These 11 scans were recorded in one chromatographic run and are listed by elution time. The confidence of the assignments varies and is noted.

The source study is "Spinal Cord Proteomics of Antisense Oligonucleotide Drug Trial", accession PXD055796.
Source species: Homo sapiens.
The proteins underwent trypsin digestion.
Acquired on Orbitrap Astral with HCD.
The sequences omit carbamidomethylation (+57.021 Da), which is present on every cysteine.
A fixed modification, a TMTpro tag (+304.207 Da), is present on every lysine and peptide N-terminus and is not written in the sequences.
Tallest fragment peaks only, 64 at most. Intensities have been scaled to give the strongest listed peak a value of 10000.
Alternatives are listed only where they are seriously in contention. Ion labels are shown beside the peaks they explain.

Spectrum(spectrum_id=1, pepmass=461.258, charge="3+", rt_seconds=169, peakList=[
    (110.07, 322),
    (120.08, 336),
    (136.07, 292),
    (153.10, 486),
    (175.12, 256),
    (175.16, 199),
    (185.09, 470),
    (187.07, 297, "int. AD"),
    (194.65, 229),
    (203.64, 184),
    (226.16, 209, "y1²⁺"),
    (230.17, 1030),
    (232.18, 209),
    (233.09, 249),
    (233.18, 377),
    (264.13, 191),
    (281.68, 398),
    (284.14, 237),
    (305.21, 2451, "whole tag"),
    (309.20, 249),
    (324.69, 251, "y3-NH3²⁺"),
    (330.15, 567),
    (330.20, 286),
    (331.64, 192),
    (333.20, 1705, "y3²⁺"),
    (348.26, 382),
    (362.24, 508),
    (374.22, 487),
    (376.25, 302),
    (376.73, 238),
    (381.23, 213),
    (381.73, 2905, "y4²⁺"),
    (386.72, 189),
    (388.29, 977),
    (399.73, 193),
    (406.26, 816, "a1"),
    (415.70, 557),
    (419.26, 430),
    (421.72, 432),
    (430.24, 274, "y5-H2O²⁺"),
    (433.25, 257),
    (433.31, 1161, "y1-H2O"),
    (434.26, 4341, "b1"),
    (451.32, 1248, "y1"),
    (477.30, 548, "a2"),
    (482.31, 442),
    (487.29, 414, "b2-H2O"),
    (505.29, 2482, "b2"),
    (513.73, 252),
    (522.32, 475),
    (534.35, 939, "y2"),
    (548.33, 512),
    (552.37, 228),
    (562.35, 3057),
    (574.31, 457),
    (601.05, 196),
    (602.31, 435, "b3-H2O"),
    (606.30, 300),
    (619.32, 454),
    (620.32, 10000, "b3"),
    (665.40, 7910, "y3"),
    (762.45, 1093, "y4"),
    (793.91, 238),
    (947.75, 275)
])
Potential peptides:
1) EADPMT[-18.0106]K (prob. 75%)
2) other (prob. 25%)
Precursor neutral mass: 1380.752 Da

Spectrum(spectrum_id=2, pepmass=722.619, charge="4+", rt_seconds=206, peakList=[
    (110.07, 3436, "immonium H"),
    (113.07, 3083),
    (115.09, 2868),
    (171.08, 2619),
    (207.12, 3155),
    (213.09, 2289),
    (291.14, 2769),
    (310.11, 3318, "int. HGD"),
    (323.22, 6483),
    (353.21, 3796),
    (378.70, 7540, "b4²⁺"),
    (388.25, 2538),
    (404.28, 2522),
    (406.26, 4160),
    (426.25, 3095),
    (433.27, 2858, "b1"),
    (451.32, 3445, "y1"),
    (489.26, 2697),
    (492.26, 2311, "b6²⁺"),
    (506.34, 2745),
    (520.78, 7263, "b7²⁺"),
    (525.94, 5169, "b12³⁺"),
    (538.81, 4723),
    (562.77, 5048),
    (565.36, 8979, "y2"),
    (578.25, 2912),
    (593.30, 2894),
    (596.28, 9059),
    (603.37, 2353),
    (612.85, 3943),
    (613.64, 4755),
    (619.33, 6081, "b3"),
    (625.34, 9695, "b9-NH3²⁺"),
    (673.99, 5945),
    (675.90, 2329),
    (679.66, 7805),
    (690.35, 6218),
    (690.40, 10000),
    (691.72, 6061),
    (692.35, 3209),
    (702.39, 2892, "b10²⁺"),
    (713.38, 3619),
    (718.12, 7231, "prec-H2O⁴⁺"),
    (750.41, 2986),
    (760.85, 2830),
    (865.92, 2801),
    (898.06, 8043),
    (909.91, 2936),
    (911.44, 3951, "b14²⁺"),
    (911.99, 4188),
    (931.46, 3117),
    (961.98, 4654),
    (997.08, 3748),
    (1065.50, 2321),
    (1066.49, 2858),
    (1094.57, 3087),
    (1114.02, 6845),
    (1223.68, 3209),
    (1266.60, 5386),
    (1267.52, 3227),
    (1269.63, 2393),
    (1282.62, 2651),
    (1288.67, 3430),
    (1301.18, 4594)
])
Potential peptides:
1) QEGHNLGLLHGDMDQ[+0.9840]SERNK (prob. 70%)
2) QEGHNLGLLHGDMDQSERNK as its M+1 isotope (prob. 15%)
3) other (prob. 15%)
Protein: ATP-dependent RNA helicase DDX42 (DDX42, Q86XP3) | Precursor neutral mass: 2886.447 Da

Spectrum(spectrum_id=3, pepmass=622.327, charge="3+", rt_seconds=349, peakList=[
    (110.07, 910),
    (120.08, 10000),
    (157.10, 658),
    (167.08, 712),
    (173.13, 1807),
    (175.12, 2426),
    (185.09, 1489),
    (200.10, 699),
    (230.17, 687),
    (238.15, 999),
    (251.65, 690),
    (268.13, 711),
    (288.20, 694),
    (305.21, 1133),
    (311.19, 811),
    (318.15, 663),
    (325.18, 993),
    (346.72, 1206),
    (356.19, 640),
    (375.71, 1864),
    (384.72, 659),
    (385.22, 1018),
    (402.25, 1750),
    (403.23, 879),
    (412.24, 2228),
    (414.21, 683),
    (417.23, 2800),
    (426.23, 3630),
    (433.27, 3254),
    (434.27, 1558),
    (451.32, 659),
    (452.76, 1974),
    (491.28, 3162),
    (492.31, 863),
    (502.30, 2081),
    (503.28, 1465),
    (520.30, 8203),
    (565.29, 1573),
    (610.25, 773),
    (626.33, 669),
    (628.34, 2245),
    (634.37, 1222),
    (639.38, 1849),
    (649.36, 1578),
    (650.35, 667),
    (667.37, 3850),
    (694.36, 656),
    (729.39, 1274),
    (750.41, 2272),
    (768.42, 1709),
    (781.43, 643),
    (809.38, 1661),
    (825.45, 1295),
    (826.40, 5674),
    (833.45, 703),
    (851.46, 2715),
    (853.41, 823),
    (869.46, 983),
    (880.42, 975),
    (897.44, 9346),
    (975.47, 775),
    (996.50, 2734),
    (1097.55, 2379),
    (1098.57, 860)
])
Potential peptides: no confident match
Precursor neutral mass: 1863.959 Da

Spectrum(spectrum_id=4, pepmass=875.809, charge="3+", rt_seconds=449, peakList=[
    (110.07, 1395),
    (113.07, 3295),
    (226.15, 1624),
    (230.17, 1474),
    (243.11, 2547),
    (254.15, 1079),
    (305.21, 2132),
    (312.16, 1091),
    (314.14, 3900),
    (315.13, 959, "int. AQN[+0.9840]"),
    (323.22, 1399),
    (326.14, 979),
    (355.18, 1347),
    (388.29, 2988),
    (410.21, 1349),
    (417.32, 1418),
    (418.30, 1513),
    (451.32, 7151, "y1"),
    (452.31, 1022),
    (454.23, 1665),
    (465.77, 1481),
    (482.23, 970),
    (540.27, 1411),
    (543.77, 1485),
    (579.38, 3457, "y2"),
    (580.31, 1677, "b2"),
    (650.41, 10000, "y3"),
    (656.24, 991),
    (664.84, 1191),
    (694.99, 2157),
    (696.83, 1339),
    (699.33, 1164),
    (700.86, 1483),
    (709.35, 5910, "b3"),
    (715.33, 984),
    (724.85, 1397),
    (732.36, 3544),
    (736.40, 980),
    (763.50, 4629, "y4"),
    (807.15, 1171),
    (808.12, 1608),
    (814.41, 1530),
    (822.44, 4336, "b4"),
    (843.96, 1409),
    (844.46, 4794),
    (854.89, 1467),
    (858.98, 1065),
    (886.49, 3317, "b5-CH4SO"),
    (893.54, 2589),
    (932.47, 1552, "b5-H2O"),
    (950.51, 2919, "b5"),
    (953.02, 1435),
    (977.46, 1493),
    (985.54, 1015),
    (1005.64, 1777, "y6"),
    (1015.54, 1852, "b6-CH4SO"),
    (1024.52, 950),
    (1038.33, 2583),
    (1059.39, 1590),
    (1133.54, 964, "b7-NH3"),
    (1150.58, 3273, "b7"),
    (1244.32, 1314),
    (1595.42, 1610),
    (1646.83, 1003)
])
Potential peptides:
1) M[+15.9949]QELQEAQN[+0.9840]ARIEIAQK (prob. 50%)
2) M[+15.9949]QELQEAQ[+0.9840]NARIEIAQK (prob. 30%)
3) M[+15.9949]QELQEAQNARIEIAQK as its M+1 isotope (prob. 10%)
Protein: Tight junction protein 2 (TJP2, Q9UDY2) | Precursor neutral mass: 2624.405 Da

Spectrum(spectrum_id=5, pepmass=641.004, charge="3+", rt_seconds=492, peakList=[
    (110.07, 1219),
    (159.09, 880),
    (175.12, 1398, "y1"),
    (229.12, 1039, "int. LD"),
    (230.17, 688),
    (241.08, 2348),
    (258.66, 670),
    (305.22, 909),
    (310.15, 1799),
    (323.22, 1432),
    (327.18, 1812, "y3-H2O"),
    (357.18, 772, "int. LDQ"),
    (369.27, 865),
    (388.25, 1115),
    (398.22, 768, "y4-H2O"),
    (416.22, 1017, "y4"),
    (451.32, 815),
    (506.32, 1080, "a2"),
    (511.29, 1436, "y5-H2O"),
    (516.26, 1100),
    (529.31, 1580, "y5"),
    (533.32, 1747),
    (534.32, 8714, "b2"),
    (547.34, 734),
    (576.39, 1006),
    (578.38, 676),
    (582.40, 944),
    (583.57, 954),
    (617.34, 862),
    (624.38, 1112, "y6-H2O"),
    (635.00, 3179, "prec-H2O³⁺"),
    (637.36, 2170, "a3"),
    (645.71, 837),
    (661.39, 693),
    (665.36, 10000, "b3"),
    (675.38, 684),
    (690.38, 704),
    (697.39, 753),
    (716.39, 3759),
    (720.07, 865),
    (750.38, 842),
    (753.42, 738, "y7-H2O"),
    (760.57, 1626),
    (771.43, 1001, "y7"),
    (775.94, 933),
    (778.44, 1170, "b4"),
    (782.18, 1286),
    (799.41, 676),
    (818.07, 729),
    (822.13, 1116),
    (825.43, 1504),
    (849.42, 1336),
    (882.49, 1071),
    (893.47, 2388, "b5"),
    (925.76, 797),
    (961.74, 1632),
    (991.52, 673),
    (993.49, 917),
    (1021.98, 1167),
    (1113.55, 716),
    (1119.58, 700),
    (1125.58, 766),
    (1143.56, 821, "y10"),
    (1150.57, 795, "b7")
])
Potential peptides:
1) TQMLDQEELLAST[-18.0106]R (prob. 50%)
2) TQMLDQEELLAS[-18.0106]TR (prob. 35%)
Protein: Kinesin-1 heavy chain (KIF5B, P33176) | Precursor neutral mass: 1919.990 Da

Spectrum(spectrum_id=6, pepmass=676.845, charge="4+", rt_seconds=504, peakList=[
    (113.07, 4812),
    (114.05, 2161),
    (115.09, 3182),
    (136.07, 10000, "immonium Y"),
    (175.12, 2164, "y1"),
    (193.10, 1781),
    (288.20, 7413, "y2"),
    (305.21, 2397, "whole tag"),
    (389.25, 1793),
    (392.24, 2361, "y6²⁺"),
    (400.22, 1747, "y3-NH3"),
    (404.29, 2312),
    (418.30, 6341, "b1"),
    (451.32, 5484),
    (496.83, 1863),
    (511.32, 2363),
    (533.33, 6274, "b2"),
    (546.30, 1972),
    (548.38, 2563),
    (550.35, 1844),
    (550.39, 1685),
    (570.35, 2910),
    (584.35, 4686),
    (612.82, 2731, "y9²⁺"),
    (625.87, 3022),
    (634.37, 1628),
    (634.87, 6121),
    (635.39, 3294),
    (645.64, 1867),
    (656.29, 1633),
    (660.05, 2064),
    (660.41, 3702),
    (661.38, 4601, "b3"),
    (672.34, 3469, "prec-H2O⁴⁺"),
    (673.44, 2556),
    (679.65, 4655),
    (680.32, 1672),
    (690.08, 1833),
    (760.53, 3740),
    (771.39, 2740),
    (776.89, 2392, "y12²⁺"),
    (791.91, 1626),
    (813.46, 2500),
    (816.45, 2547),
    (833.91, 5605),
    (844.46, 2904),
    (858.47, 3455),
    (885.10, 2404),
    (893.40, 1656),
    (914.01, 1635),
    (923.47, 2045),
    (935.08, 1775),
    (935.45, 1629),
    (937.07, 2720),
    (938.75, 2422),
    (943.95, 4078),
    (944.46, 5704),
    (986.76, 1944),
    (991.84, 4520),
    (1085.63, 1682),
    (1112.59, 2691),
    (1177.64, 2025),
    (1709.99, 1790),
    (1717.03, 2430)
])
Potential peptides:
1) LDQRGYN[+0.9840]AQEYYDRIPELR (prob. 60%)
2) LDQ[+0.9840]RGYNAQEYYDRIPELR (prob. 15%)
3) LDQRGYNAQEYYDRIPELR as its M+1 isotope (prob. 10%)
Precursor neutral mass: 2703.351 Da

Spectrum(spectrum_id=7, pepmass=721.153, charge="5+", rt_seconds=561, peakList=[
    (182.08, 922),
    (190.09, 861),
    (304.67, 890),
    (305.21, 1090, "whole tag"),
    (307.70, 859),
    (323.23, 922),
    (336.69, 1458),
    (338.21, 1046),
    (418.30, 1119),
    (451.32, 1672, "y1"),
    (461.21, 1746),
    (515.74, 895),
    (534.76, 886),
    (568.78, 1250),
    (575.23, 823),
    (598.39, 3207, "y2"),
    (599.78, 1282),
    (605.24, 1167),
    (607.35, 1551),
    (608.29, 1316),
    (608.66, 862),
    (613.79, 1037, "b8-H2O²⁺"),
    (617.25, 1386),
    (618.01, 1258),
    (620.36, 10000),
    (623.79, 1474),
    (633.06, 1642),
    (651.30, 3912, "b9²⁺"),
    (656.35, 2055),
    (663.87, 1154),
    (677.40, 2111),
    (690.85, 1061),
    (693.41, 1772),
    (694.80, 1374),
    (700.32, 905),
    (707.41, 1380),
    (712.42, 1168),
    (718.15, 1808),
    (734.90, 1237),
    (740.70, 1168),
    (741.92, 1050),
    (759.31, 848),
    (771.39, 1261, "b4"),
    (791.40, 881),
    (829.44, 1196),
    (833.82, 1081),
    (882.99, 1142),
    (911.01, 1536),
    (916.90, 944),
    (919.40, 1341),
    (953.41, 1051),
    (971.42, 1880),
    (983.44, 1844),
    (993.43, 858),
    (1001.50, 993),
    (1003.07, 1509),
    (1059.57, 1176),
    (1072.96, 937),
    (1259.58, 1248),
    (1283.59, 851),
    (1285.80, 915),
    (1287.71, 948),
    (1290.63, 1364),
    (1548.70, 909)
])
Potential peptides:
1) AEEHEESQGPVGMETETINQQLNM[+15.9949]FK as its M+1 isotope (prob. 30%)
2) AEEHEESQGPVGM[+15.9949]ETETINQQLNMFK as its M+1 isotope (prob. 20%)
3) AEEHEESQGP[+15.9949]VGMETETINQQLNMFK as its M+1 isotope (prob. 5%)
4) other (prob. 45%)
Precursor neutral mass: 3600.729 Da (M+1 peak)

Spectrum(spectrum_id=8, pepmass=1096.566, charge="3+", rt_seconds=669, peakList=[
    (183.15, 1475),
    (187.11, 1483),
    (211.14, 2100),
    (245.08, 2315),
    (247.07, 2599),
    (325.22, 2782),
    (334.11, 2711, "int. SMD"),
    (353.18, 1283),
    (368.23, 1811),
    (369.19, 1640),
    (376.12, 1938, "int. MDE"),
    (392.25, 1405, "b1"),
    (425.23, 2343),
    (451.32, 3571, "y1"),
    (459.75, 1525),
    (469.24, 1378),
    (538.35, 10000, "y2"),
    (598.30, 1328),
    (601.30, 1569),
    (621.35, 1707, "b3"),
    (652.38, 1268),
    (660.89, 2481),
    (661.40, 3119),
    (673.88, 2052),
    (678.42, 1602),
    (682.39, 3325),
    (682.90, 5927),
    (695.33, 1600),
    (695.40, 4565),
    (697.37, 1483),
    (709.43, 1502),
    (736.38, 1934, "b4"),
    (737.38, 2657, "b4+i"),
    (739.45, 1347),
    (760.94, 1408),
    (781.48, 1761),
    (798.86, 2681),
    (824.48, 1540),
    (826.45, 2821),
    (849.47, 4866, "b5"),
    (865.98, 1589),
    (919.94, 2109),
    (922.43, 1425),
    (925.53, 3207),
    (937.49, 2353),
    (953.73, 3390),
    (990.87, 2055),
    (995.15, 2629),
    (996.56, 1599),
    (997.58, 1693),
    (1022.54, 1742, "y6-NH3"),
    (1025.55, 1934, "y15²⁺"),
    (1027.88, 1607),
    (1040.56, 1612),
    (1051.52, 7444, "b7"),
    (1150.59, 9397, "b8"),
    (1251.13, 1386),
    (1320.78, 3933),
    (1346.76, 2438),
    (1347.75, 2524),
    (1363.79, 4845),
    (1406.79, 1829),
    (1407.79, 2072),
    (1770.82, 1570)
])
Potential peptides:
1) STQDLSDVSMDEVGIPLRN[+0.9840]TERSK as its M+1 isotope (prob. 80%)
2) other (prob. 20%)
Precursor neutral mass: 3286.676 Da (M+1 peak)

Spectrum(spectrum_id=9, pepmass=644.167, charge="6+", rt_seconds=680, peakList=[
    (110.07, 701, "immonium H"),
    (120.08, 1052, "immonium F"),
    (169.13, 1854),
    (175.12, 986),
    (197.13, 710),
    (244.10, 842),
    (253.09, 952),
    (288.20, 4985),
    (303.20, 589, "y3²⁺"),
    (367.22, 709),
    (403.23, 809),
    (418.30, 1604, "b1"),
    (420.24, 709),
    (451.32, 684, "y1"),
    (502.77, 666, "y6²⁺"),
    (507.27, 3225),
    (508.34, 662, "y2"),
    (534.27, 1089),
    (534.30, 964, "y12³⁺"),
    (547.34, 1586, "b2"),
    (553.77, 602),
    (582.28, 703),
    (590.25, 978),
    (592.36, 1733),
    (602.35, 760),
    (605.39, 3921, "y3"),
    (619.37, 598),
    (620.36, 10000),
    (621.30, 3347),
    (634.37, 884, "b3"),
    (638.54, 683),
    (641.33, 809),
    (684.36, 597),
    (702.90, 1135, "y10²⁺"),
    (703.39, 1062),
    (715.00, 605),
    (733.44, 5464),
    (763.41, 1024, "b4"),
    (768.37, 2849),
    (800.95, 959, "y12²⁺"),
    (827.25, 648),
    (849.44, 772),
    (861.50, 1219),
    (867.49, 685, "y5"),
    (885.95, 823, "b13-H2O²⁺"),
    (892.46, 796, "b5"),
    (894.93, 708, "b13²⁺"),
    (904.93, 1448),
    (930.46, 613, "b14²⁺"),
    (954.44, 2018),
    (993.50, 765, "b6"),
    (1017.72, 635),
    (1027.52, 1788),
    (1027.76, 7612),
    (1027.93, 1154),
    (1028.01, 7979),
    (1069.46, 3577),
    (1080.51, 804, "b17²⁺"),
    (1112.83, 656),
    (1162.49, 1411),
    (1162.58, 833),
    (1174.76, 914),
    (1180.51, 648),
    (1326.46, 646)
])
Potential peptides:
1) LESEETMVLEAHDAQGDVPVTVTVHDFPGK as its M+1 isotope (prob. 99%)
Cleavages seen: 16 of 29 | Protein: Complement C3 (C3, P01024) | Precursor neutral mass: 3858.958 Da (M+1 peak)

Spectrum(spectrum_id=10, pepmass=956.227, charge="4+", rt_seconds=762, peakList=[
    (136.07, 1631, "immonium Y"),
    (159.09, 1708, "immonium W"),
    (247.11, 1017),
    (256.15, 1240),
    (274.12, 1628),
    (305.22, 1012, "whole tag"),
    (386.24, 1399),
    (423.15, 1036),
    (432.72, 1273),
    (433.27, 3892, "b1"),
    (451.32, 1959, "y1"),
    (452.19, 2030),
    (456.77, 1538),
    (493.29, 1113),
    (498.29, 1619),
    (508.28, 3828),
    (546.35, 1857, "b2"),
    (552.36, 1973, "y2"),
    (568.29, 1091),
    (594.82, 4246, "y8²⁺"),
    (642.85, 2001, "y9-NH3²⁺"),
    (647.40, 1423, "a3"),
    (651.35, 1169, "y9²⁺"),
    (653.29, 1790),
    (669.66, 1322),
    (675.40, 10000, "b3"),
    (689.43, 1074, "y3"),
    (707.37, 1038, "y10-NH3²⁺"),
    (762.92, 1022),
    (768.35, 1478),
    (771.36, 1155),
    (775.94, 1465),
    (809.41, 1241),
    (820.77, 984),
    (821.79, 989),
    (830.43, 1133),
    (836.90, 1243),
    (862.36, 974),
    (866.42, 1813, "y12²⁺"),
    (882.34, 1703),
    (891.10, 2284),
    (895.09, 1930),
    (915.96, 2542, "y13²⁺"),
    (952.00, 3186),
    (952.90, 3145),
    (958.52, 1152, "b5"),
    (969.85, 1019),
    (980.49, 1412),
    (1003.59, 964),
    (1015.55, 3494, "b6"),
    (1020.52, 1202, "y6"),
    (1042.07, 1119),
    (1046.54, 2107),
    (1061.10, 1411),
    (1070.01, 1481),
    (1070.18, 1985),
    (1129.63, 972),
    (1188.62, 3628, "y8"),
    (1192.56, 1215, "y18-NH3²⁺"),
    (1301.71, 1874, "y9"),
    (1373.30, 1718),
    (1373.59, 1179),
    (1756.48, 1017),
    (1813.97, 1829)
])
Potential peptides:
1) QLEPWGLEYQEANQVDWELPASDEHTK as its M+1 isotope (prob. 98%)
Cleavages seen: 13 of 26 | Protein: Protein prune homolog 2 (PRUNE2, Q8WUY3) | Precursor neutral mass: 3820.879 Da (M+1 peak)

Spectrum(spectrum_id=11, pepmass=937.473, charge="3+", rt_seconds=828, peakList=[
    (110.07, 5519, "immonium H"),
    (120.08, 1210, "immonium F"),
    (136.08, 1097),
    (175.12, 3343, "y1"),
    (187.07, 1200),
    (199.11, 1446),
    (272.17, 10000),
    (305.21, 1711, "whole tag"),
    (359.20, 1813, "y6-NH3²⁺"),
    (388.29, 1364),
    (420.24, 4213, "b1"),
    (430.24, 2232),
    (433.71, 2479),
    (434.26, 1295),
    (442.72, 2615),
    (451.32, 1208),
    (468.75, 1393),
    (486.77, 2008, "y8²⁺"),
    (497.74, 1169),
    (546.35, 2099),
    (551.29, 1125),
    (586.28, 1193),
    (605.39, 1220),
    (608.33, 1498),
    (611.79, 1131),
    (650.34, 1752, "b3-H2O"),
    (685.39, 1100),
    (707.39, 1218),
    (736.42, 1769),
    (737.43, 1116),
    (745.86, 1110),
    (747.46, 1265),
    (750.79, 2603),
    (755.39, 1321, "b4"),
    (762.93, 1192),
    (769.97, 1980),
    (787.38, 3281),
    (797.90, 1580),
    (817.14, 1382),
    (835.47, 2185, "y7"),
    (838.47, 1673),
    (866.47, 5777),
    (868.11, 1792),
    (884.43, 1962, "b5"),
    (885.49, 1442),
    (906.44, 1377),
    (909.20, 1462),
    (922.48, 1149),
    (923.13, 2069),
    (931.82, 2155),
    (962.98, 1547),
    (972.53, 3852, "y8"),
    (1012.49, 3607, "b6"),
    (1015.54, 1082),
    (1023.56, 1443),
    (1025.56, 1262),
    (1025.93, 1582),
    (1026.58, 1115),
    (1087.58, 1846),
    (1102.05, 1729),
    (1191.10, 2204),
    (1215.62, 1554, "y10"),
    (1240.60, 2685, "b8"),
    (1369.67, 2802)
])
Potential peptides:
1) DFTSEQIDEILQN[+0.9840]HTEIVFAR (prob. 80%)
2) DFTSEQIDEILQ[+0.9840]NHTEIVFAR (prob. 10%)
Protein: Sodium/potassium-transporting ATPase subunit alpha-3 (ATP1A3, P13637) | Precursor neutral mass: 2809.397 Da